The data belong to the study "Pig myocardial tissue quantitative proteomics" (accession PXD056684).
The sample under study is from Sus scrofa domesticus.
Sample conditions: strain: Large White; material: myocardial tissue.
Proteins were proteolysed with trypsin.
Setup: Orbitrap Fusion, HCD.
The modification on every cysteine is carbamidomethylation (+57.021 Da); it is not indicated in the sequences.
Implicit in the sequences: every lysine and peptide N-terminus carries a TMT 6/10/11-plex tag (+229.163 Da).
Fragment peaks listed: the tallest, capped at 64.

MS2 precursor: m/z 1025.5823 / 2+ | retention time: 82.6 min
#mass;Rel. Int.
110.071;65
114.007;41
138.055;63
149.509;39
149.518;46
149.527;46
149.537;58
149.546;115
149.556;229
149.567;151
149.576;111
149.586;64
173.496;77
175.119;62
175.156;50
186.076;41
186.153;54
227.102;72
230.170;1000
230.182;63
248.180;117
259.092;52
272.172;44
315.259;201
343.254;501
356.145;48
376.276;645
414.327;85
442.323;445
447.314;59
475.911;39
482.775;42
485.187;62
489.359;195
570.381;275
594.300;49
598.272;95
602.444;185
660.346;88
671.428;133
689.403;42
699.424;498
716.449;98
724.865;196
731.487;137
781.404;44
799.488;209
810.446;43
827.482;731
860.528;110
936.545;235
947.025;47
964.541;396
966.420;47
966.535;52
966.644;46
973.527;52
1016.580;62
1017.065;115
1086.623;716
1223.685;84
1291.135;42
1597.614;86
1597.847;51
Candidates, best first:
1. LVQEQHPEEELIK, 99%
Molecular formula: C86[13C]8H154N20[15N]2O28; Calculated mass: 2049.1512 Da; Explained intensity: 78%; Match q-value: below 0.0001; Organism: Sus scrofa
Interpreted peaks: 376.28 (y1), 489.36 (y2), 602.44 (y3), 731.49 (y4), 860.53 (y5), 1086.62 (y7), 1223.69 (y8), 343.25 (b1), 442.32 (b2), 570.38 (b3), 699.42 (b4), 827.48 (b5), 964.54 (b6), 482.78 (b6++), 660.35 (b9++), 724.87 (b10++), 781.40 (b11++), 315.26 (a1), 414.33 (a2), 671.43 (a4), 799.49 (a5), 936.55 (a6), 1016.58 (prec-H2O++), 1017.07 (prec-NH3++), 227.10 (internal PE), 259.09 (internal EE), 356.15 (internal PEE), 485.19 (internal PEEE), 598.27 (internal PEEEL), 110.07 (immonium H), 230.17 (cleaved tag)